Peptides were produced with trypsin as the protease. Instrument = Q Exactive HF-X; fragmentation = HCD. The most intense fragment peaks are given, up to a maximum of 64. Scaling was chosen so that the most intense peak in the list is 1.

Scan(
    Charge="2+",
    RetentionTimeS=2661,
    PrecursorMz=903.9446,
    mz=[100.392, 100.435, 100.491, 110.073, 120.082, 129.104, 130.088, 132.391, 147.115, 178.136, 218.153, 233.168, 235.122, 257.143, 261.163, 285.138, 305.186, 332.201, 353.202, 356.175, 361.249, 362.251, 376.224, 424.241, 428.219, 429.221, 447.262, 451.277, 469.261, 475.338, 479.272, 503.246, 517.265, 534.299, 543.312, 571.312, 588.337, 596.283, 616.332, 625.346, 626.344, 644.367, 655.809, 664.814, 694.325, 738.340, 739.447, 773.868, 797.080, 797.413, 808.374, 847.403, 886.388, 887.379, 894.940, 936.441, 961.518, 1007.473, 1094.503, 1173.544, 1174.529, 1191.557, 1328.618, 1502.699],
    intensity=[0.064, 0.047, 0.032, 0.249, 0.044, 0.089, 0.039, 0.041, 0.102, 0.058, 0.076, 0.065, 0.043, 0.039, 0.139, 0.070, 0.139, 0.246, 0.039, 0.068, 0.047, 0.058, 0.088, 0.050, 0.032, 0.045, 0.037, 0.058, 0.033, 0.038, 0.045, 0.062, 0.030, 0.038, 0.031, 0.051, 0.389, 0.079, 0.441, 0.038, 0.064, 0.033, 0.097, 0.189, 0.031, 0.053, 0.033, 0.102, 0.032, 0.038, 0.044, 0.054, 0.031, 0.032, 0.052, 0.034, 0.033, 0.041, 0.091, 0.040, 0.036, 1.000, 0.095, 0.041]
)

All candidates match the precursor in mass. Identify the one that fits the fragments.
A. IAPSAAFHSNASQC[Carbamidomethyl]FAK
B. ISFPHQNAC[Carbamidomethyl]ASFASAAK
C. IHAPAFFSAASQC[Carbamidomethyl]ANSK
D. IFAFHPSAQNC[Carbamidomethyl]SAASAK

D

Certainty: 99%
Fragment assignments: 110.073: imm H, 120.082: imm F, 129.104: y1-H2O, 130.088: y1-NH3, 147.115: y1, 218.153: y2, 233.168: a2, 235.122: internal HP, 257.143: internal FH-CO, 261.163: b2, 285.138: internal FH, 305.186: y3, 332.201: b3, 356.175: internal AFH, 376.224: y4, 447.262: y5, 451.277: a4, 479.272: b4, 503.246: internal FAFH, 517.265: y6-NH3, 534.299: y6, 588.337: a5, 596.283: y12^2+, 616.332: b5, 655.809: y13-H2O^2+, 664.814: y13^2+, 694.325: y7, 773.868: y15^2+, 808.374: y8, 847.403: y16^2+, 894.940: precursor-H2O^2+, 936.441: y9, 1007.473: y10, 1094.503: y11, 1173.544: y12-H2O, 1174.529: y12-NH3, 1191.557: y12, 1328.618: y13, 1502.699: b14